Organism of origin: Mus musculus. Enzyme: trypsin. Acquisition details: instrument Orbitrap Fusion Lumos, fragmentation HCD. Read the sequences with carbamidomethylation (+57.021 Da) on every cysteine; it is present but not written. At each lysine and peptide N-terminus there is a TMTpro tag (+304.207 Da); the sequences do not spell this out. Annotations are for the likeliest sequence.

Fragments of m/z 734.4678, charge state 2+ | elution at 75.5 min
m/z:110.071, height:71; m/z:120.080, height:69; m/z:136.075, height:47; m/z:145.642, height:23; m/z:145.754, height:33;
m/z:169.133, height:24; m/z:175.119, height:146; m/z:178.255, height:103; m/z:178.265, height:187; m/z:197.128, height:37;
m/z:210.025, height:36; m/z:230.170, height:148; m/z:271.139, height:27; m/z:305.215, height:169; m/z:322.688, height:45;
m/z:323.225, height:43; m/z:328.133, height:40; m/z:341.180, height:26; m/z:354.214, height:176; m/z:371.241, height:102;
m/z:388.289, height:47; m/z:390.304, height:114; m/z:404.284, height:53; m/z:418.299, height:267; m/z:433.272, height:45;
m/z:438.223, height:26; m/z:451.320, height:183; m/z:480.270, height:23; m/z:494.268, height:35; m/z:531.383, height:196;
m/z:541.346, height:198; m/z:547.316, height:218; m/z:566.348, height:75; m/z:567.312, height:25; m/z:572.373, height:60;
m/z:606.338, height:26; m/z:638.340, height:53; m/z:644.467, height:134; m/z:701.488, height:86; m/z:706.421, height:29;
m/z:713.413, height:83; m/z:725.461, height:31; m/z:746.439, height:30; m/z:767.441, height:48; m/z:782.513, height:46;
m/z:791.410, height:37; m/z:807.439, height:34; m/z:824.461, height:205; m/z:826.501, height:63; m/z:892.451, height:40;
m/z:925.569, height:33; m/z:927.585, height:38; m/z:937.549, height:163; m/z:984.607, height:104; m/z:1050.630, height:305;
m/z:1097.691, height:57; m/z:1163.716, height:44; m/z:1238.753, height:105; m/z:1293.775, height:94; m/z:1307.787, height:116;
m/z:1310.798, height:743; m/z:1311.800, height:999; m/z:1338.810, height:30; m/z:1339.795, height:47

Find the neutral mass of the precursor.
1466.921 Da, from (m/z − 1.00728) × 2.

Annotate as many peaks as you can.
{"y1": 175.12, "y3": 371.24, "y5": 541.35, "y7": 767.44, "y8": 824.46, "y9": 937.55, "y10": 1050.63, "b1": 418.30, "b2": 531.38, "b3": 644.47, "b4": 701.49, "b6": 927.59, "b7": 984.61, "b8": 1097.69, "y3-NH3": 354.21, "y8-NH3": 807.44, "a1": 390.30, "precursor-H2O++": 725.46, "intact tag": 305.22}

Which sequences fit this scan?
ILLGPEGIPVR - 0.99

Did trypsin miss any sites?
No.

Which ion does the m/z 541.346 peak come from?
At m/z 541.346: y5, corresponding to the last 5 residues (GIPVR), charge 1+.

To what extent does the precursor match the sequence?
Compared with the calculated m/z (734.4645), the error amounts to +4.4 ppm.